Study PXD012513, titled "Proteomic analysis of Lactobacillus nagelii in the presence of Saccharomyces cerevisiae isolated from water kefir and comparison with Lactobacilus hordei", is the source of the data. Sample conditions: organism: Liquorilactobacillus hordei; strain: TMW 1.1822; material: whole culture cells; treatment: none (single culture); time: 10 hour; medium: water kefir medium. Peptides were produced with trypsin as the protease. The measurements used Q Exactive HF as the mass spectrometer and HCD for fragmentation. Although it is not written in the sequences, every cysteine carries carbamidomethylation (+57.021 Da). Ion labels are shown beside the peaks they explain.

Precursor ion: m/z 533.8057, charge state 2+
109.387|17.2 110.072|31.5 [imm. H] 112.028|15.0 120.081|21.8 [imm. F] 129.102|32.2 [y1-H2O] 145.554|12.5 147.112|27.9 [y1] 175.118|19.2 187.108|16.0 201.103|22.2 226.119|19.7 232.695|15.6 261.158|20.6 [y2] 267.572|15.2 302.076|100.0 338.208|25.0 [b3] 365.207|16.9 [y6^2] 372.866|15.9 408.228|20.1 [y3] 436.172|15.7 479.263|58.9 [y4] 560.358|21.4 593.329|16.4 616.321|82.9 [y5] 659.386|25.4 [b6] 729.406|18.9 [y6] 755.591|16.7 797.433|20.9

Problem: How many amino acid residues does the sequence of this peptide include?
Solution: Its length is 9 residues.

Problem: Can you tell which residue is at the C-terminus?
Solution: Lysine (K)

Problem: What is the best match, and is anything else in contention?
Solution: (pyro)-QLILHAFNK
Conf.: very high

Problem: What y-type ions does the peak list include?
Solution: y1, y2, y3, y4, y5 and y6.